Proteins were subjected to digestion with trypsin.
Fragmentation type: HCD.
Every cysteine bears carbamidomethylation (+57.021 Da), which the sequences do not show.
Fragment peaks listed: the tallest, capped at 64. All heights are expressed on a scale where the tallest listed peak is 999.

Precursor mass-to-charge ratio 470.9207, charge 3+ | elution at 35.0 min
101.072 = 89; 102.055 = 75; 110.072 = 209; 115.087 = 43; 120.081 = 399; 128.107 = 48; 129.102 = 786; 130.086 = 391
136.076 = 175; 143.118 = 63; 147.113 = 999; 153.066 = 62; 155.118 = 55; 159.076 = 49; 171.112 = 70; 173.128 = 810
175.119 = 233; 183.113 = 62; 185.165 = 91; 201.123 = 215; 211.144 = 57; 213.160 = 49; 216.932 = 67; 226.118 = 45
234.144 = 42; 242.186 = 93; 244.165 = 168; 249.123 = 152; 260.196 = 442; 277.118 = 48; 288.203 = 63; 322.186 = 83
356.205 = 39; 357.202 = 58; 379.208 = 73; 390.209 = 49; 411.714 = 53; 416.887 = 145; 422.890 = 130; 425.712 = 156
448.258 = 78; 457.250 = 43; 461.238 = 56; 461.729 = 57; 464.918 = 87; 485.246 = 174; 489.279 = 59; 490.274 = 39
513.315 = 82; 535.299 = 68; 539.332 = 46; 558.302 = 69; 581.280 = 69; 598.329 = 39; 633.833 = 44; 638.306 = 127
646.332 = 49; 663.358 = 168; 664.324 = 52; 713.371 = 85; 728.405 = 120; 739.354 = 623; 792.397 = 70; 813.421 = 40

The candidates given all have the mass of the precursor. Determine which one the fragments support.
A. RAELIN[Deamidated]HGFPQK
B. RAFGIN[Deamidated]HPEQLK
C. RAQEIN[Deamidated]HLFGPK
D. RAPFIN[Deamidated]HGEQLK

C, that is, RAQEIN[Deamidated]HLFGPK.

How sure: high
Labelled peaks:
- immonium Q, 101.072
- immonium E, 102.055
- immonium H, 110.072
- immonium F, 120.081
- y1-H2O, 129.102
- y1-NH3, 130.086
- y1, 147.113
- y2, 244.165
- b3, 356.205
- b7²⁺, 425.712
- y4, 448.258
- a4, 457.250
- parent-H2O³⁺, 464.918
- b4, 485.246
- b5, 598.329
- y7, 813.421